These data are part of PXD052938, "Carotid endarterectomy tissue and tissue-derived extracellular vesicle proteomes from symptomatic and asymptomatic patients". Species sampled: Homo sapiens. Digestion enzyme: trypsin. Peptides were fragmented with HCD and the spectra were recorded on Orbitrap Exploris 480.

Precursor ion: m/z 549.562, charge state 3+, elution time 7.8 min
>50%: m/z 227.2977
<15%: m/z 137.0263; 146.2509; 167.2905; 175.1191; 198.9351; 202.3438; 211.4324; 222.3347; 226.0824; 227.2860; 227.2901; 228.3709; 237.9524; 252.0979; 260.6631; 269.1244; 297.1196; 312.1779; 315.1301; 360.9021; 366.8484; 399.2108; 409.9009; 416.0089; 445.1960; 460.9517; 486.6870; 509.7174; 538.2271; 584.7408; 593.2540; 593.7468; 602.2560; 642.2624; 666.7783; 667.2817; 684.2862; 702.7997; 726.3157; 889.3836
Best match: ENAEQGEVDM(ox)ESHR 0.99
Formula: C63H99N21O29S | Calculated mass: 1645.6638 Da | Explained intensity: 25% | Cleavages seen: 8 of 13 | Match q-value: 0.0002 | Species: Homo sapiens | Order taken from the database: E1-A3, V8-E11
Annotation: 538.23 -> y(9)++, 226.08 -> b(2)-H2O, 593.75 -> y(10)-NH3++, 889.38 -> y(7), 602.26 -> y(10)++, 593.25 -> y(10)-H2O++, 445.20 -> y(7)++, 667.28 -> y(11)++ M+1, 297.12 -> b(3)-H2O, 399.21 -> y(3), 315.13 -> b(3), 726.32 -> y(6)-CH4SO, 509.72 -> y(8)++, 175.12 -> y(1), 312.18 -> y(2), 666.78 -> y(11)++